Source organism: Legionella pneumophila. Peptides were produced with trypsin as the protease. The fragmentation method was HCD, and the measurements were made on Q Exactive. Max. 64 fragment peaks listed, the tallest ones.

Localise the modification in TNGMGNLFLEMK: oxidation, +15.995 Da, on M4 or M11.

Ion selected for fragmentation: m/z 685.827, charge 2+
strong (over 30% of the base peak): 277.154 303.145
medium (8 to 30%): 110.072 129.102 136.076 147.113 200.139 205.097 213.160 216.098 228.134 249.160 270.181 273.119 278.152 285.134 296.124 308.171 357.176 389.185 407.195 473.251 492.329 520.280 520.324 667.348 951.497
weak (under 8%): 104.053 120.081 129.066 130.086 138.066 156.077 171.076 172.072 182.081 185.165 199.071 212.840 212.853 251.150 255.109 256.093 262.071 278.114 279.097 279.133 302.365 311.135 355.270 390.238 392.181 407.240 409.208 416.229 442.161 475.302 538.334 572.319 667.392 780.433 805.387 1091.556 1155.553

M4 bears the modification, and the peptide is TNGM(+15.99)GNLFLEMK. Evidence: y2 at 278.152, y5 at 667.348 and y8 at 951.497. Fits M4. Does not fit M11.

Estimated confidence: almost certain, 99%
Peak labels: 104.05 is imm M, 120.08 is imm F, 129.10 is y1-18, 130.09 is y1-17, 147.11 is y1, 199.07 is b2-17, 216.10 is b2, 255.11 is b3-18, 256.09 is b3-17, 273.12 is b3, 278.15 is y2, 389.19 is y3-18, 407.20 is y3, 520.28 is y4, 667.35 is y5, 780.43 is y6, 951.50 is y8, 1091.56 is y10-64, 1155.55 is y10